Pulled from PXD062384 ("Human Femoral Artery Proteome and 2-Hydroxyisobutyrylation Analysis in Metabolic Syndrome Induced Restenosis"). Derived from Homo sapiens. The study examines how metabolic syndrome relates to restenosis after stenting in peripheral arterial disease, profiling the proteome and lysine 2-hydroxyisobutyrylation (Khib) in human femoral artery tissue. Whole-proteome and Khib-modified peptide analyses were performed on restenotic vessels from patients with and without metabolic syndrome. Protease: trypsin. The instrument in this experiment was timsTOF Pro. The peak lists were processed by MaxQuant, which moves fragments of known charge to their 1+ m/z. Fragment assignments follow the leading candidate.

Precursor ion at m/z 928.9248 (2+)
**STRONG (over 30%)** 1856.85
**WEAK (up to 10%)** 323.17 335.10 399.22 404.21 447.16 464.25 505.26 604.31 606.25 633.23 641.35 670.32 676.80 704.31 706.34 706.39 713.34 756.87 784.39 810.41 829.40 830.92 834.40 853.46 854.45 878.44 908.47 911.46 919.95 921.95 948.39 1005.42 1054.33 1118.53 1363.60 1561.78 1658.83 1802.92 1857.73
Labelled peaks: 404.21 = y4+, 505.26 = y5+, 676.80 = b12++, 704.31 = b6+, 948.39 = b8+, 1856.85 = parent+
Interpretation: SEETKEN[Deamidated]EGFTVTAEGK
Est. probability: 55%
Also possible: n/a